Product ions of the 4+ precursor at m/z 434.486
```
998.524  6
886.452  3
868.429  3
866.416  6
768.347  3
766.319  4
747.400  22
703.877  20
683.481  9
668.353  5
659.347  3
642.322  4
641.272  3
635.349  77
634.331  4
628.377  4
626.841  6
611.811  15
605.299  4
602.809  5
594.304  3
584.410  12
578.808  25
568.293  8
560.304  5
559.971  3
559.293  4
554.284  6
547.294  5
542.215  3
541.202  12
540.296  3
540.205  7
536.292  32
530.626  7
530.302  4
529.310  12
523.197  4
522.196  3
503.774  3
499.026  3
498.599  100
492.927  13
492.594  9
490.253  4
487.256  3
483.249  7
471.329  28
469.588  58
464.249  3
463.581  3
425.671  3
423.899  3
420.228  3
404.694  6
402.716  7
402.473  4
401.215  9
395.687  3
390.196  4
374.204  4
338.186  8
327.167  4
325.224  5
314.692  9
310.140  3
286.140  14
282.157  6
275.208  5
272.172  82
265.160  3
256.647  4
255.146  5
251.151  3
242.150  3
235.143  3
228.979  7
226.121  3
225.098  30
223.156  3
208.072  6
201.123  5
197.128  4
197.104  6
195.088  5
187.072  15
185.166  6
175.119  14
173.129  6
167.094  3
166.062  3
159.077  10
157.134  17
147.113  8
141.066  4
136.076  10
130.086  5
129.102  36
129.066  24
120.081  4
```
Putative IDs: {"GAISHINREEVKEPR": 0.99}
PTMs: none
Theoretical neutral mass: 1733.9173 Da
Explained intensity: 58%
Ion assignments:
129.07: b2
173.13: int. IS-CO
175.12: y1
197.10: int. SH-CO
201.12: int. IS
223.16: int. HI-CO
225.10: int. SH
242.15: b3
251.15: int. HI
255.15: y2-NH3
256.65: y4-NH3++
265.16: y4++
272.17: y2
314.69: y5++
338.19: b7-H2O++
374.20: y12++++
401.22: y3
402.47: y13++++
420.23: y14++++
423.90: y10+++
469.59: y11+++
498.60: y12+++
529.31: y4
536.29: y13+++
554.28: b10++
559.97: y14+++
560.30: y14+++ iso1
578.81: y9++
626.84: y10-NH3++
628.38: y5
635.35: y10++
659.35: b12-NH3++
703.88: y11++
747.40: y12++

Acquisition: Recorded for this sample: organism: Metallosphaera javensis; material: whole cells; treatment: none (host monoculture). Enzyme: trypsin. Recorded with HCD fragmentation (instrument: Orbitrap Exploris 480).